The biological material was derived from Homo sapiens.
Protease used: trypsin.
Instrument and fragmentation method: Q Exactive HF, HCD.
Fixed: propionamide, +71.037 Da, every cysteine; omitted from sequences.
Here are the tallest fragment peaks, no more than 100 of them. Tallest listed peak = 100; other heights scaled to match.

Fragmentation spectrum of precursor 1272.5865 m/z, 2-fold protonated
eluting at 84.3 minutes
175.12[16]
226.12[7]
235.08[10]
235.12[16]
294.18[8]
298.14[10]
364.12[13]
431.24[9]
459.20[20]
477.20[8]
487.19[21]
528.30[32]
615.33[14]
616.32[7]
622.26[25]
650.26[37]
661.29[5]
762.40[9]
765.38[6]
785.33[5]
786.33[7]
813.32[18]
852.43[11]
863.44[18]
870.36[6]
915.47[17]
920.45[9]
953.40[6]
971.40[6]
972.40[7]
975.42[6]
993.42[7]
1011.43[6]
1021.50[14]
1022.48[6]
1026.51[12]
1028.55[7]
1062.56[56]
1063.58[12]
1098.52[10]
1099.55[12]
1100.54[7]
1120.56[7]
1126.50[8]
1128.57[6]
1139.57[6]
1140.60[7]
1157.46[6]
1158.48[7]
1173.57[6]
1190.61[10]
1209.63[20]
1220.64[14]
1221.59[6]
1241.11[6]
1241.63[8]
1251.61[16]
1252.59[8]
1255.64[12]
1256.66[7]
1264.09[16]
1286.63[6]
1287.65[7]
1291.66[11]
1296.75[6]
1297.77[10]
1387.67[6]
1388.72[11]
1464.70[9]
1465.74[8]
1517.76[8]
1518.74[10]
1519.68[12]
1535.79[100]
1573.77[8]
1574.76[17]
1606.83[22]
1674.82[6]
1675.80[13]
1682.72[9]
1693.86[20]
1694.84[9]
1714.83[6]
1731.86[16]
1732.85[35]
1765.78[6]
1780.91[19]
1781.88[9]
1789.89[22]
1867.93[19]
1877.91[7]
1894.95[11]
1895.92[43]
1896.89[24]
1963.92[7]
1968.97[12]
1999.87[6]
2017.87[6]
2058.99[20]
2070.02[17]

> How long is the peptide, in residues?
The peptide is 21 residues long.

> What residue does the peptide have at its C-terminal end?
Lysine, written K.

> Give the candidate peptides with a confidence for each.
FSDHYYGTGETFLYTFSPHFK
Confidence: confident

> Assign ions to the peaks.
  294.18 y2
  431.24 y3
  528.30 y4
  615.33 y5
  762.40 y6
  863.44 y7
  1026.51 y8
  1139.57 y9
  1573.77 y13
  1674.82 y14
  1731.86 y15
  487.19 b4
  650.26 b5
  813.32 b6
  870.36 b7
  971.40 b8
  1157.46 b10
  1714.83 y15-NH3
  953.40 b8-H2O
  459.20 a4
  622.26 a5
  785.33 a6
  1264.09 precursor-NH3++
  972.40 b8 13C